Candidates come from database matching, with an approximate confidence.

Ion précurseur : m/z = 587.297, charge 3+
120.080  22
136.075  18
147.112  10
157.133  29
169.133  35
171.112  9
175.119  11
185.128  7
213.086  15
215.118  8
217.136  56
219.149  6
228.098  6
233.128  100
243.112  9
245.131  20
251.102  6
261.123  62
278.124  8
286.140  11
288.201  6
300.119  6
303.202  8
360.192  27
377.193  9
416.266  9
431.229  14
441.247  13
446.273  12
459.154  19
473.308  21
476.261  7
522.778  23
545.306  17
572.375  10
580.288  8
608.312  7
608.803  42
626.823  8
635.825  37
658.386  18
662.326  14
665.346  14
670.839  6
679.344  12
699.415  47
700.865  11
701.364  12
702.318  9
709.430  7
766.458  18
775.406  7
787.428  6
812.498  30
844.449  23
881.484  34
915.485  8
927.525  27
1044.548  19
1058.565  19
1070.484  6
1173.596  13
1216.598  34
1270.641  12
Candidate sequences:
- IMASSPDMDLAT(-h2o)VSALR | 85%
- something unlisted | 15%
Mods: dehydration on T12
Calculated monoisotopic mass: 1758.8644 Da
Intensity explained: 30%
Taxon: Homo sapiens
Measured neutral mass: 1758.869 Da
Annotation: y1 (175.12), y2 (288.20), y4 (446.27), y7 (699.42), y8 (812.50), y9 (927.53), y10 (1058.57), y11 (1173.60), y12 (1270.64), y12++ (635.83), y13++ (679.34), b2 (245.13), b7 (702.32), y12-H2O++ (626.82), a2 (217.14), int SPD (300.12), int PDMD (459.15)

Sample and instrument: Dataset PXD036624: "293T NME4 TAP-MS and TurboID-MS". The material is from Homo sapiens. Experimental condition: strain: HEK293T; material: cells; treatment: bait: NME4. The peptides come from proteins digested with trypsin. Run on Q Exactive HF, fragmented with HCD.